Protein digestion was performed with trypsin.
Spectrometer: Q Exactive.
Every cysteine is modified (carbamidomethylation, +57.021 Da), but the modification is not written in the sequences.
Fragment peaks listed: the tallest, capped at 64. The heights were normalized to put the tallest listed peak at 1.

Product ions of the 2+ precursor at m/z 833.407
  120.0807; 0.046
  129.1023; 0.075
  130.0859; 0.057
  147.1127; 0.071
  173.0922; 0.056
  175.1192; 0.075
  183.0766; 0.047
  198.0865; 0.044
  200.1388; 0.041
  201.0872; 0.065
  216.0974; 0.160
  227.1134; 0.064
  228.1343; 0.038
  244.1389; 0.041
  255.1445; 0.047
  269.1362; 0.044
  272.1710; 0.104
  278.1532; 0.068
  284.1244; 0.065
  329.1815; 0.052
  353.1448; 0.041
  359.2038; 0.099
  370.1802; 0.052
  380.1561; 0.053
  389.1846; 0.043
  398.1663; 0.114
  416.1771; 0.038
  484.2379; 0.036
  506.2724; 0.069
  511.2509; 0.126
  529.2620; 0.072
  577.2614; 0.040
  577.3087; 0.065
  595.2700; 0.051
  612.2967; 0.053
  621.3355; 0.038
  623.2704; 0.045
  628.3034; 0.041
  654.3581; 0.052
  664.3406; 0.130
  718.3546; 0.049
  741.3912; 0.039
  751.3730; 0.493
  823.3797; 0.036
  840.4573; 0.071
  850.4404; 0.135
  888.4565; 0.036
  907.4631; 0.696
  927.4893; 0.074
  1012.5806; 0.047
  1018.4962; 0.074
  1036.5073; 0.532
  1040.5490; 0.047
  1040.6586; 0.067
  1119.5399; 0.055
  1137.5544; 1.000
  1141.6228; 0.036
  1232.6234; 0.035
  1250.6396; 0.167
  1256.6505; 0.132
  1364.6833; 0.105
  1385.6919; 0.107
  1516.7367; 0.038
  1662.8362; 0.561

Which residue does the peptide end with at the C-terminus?
R, that is, arginine.

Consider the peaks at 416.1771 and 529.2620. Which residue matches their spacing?
gap=113.0849; residue=leucine or isoleucine (L/I); residue mass=113.0841

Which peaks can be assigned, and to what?
175.1192: y1
272.1710: y2
359.2038: y3
506.2724: y4
577.3087: y5
664.3406: y6
751.3730: y7
850.4404: y8
907.4631: y9
1036.5073: y10
1137.5544: y11
1250.6396: y12
1364.6833: y13
201.0872: b2
416.1771: b4
529.2620: b5
255.1445: y2-17
1018.4962: y10-18
1119.5399: y11-18
1232.6234: y12-18
183.0766: b2-18
284.1244: b3-18
398.1663: b4-18
511.2509: b5-18
612.2967: b6-18
173.0922: a2
198.0865: internal TN-18
200.1388: internal NL-28
216.0974: internal TN
228.1343: internal NL
329.1815: internal TNL
120.0807: F immonium

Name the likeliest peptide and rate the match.
EATNLTEGVSSAFSPR
Confidence: near certain, 99%

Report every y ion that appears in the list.
y1, y2, y3, y4, y5, y6, y7, y8, y9, y10, y11, y12 and y13.